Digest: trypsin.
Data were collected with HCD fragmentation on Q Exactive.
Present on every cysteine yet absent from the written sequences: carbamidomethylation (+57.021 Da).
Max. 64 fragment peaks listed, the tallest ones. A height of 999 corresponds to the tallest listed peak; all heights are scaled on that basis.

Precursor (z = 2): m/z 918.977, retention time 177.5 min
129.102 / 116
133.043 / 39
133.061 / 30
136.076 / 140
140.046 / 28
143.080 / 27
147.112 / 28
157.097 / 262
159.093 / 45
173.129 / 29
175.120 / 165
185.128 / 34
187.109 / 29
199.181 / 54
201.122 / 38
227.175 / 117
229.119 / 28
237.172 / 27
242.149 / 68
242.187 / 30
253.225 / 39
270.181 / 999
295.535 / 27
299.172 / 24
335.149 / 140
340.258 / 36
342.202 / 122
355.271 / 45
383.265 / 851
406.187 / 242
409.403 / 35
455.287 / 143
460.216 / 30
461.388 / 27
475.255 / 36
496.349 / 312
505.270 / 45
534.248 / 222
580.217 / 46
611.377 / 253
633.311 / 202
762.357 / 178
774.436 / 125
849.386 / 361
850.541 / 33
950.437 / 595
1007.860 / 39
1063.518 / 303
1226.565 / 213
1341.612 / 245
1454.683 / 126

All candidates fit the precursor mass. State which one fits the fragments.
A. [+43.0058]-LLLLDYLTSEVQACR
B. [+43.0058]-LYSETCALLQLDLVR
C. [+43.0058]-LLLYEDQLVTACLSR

A, sequence [+43.0058]-LLLLDYLTSEVQACR.

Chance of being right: 90%
Marked peaks: 129.102 is a1; 133.043 is imm. C(cam); 136.076 is imm. Y; 157.097 is b1; 175.120 is y1; 199.181 is LL-CO internal; 201.122 is LD-CO internal; 227.175 is LL internal; 229.119 is LD internal; 242.187 is a2; 270.181 is b2; 299.172 is VQA internal; 335.149 is y2; 340.258 is LLL internal; 342.202 is LLD internal; 355.271 is a3; 383.265 is b3; 406.187 is y3; 455.287 is LLLD internal; 496.349 is b4; 534.248 is y4; 611.377 is b5; 633.311 is y5; 762.357 is y6; 774.436 is b6; 849.386 is y7; 950.437 is y8; 1063.518 is y9; 1341.612 is y11; 1454.683 is y12